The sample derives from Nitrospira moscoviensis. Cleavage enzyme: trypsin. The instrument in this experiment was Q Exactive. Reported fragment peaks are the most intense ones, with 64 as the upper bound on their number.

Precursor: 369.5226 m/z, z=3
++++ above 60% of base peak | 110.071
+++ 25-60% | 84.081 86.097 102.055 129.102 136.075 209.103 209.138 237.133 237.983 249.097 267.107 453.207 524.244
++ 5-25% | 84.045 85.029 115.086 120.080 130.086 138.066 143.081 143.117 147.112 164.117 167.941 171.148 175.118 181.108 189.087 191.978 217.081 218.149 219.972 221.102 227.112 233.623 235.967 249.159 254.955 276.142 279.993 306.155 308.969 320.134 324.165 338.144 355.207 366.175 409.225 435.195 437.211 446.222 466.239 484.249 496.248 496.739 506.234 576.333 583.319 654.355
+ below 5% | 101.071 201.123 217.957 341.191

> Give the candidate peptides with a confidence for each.
HVSEAVEHAK
Assignment confidence: 0.99

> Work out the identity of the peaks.
110.071	H immonium
237.133	b2
209.138	a2
129.102	y1-18
102.055	E immonium
84.081	K-17 immonium
249.097	EH-18 internal
453.207	b4
209.103	HA internal
524.244	b5
267.107	EH internal
84.045	E-18 immonium
355.207	y3
484.249	y4
218.149	y2
466.239	y4-18
338.144	EHA internal
147.112	y1
130.086	y1-17
435.195	b4-18
583.319	y5
366.175	VEH internal
320.134	EHA-18 internal
324.165	b3
306.155	b3-18
496.248	a5
437.211	AVEH internal
181.108	HA-28 internal
189.087	SE-28 internal
506.234	b5-18
233.623	y4-18^2
654.355	y6
217.081	SE internal
201.123	y2-17

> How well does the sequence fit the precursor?
The theoretical value, m/z 369.5245, yields a relative error of -5.1 ppm.